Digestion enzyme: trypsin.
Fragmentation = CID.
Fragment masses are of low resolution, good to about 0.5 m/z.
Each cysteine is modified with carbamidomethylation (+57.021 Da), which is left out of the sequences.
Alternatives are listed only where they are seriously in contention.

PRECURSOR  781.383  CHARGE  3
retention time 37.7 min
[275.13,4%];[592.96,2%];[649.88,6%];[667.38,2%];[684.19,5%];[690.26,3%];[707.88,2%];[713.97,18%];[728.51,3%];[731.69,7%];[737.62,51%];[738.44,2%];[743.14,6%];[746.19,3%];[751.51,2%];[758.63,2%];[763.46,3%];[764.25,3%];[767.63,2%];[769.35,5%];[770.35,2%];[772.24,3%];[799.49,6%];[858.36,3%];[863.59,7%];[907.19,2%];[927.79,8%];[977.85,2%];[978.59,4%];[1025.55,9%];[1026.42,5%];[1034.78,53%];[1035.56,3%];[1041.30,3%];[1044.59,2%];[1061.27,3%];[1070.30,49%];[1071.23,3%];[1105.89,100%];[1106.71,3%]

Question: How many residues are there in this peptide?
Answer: Number of residues: 20.

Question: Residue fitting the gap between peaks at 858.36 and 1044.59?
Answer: The match is tryptophan (W): gap 186.23, residue mass 186.08.

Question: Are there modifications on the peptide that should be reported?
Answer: No reportable modification.

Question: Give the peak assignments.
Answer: 1105.89 b19^2, 1034.78 b17^2, 1070.30 b18^2, 713.97 b18^3, 1025.55 b17-H2O^2, 863.59 b14^2, 743.14 b12^2, 649.88 b11^2, 799.49 b13^2, 858.36 y8, 592.96 b10^2, 1044.59 y9

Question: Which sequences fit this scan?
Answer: {"GVYTKVCNYVNWIQQTIAAN": 0.90}

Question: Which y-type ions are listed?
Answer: y8 and y9.

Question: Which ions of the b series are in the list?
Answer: b10, b11, b12, b13, b14, b17, b18 and b19.

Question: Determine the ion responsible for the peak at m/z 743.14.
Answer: At m/z 743.14 the ion is b12^2, which denotes the first 12 residues (GVYTKVCNYVNW), charge 2+.

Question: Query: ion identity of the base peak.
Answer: The peak at m/z 1105.89 comes from b19^2, that is, the first 19 residues (GVYTKVCNYVNWIQQTIAA), charge 2+.